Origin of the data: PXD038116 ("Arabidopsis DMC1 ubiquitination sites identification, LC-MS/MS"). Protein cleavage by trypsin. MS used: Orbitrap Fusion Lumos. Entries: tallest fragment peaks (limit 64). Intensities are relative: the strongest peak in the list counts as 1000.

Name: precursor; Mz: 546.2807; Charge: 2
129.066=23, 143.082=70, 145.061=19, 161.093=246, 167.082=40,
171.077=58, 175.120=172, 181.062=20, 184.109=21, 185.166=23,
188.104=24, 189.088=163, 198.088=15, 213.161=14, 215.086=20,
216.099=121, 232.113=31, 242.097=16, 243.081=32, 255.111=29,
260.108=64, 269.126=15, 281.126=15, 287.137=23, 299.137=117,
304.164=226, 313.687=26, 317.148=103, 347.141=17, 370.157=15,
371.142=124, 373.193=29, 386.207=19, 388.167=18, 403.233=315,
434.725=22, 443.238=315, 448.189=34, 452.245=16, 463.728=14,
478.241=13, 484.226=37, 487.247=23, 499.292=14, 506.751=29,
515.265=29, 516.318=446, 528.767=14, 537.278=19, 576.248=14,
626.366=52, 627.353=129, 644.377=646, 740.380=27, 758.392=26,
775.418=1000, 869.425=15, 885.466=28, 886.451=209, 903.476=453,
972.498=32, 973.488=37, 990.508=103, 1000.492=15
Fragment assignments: 175.120: y1 | 304.164: y2 | 403.233: y3 | 516.318: y4 | 644.377: y5 | 775.418: y6 | 903.476: y7 | 452.245: y7²⁺ | 990.508: y8 | 189.088: b2 | 317.148: b3 | 448.189: b4 | 576.248: b5 | 287.137: y2-NH3 | 386.207: y3-NH3 | 499.292: y4-NH3 | 626.366: y5-H2O | 627.353: y5-NH3 | 313.687: y5-H2O²⁺ | 758.392: y6-NH3 | 885.466: y7-H2O | 886.451: y7-NH3 | 443.238: y7-H2O²⁺ | 972.498: y8-H2O | 973.488: y8-NH3 | 487.247: y8-NH3²⁺ | 171.077: b2-H2O | 299.137: b3-H2O | 161.093: a2 | 537.278: precursor-H2O²⁺ | 185.166: int LV-CO | 188.104: int SQ-CO | 198.088: int SQ-H2O | 213.161: int LV | 216.099: int SQ | 232.113: int QM-CO | 260.108: int QM | 347.141: int SQM | 373.193: int MQL | 388.167: int QMQ
Call: TSQMQLVER
Posterior probability: 0.99
Next best: n/a
Mods: none; Mass error: +2.5 ppm; Matched intensity: 89%; Backbone bonds with an ion: 8 of 8; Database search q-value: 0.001; Termini: one end was not made by the enzyme